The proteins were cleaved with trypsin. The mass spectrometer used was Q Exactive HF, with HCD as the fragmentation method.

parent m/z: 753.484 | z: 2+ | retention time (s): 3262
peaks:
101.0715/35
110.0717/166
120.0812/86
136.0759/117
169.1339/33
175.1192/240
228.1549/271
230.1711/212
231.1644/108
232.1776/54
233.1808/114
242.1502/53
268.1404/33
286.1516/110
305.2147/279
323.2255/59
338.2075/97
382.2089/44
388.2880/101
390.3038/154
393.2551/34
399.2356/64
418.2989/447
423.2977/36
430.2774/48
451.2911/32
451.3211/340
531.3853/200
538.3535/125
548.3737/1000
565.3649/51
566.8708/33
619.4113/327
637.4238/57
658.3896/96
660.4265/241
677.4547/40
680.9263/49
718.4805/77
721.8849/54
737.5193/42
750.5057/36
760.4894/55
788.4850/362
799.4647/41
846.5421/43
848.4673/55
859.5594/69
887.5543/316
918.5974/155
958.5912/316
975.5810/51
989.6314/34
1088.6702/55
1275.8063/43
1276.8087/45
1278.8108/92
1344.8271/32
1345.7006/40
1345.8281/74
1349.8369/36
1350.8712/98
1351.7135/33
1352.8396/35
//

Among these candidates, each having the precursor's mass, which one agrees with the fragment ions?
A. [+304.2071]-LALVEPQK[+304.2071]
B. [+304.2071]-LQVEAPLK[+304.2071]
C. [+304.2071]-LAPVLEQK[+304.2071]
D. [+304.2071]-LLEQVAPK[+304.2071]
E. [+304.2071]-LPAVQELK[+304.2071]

Chosen: D ([+304.2071]-LLEQVAPK[+304.2071]).

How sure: almost certain
Assignments: 548.3737 = y2, 418.2989 = b1, 788.4850 = b4, 451.3211 = y1, 619.4113 = y3, 887.5543 = b5, 958.5912 = b6, 305.2147 = cleaved tag, 660.4265 = b3, 531.3853 = b2, 390.3038 = a1, 718.4805 = y4, 859.5594 = a5, 1088.6702 = y7, 760.4894 = a4, 975.5810 = y6, 846.5421 = y5, 101.0715 = immonium Q